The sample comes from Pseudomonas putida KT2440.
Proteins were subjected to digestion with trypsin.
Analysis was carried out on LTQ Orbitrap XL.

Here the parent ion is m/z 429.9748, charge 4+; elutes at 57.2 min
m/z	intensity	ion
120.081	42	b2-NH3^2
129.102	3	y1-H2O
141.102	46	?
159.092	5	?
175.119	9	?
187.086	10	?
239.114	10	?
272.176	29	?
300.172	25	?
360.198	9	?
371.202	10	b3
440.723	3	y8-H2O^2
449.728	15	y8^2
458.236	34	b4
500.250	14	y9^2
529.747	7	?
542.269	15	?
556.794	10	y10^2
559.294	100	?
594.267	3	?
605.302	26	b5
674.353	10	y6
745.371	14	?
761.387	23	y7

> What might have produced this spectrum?
RVDSFLTHSAEGNRK
Chance of being right: 99%

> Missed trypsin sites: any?
2 in total, after R1 and R14.

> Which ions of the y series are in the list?
y6, y7, y8, y9 and y10.